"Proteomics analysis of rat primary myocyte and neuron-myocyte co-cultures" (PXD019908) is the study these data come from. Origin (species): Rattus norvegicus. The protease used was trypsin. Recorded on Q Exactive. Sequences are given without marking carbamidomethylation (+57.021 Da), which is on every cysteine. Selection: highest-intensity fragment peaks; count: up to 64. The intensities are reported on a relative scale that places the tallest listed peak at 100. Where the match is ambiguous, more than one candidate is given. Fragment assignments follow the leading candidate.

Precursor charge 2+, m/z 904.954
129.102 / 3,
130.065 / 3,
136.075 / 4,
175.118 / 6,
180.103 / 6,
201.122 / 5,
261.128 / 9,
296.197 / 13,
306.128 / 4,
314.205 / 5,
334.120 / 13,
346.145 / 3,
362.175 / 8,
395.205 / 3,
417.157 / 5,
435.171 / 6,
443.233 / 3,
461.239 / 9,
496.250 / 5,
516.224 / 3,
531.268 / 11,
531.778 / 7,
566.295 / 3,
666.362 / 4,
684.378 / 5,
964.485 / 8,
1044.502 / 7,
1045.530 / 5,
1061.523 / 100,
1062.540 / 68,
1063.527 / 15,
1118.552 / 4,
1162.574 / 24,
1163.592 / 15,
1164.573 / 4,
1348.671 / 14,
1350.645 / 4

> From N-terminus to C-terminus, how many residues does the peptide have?
Residue count: 16.

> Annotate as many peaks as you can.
{"y1 +R": 175.118, "y3 +GY": 395.205, "y4 +T": 496.250, "y6 +AV": 666.362, "y9 +PNS": 964.485, "y10 +P": 1061.523, "y10++": 531.268, "y11 +T": 1162.574, "y12 +W": 1348.671, "b2 +VT": 201.122, "b3 +I": 314.205, "b4 +M(ox)": 461.239, "y10-NH3": 1044.502, "b3-H2O": 296.197, "b4-H2O": 443.233, "M(ox)W-CO internal": 306.128, "M(ox)W internal": 334.120, "TIM(ox) internal": 362.175, "M(ox)WT-H2O internal": 417.157, "M(ox)WT internal": 435.171, "immonium Y": 136.075}

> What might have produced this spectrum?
{"VTIM(ox)WTPPNSAVTGYR": "99%"}

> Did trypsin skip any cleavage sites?
Zero missed sites.

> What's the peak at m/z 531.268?
m/z 531.268 = y10++; the last 10 residues (PPNSAVTGYR), charge 2+.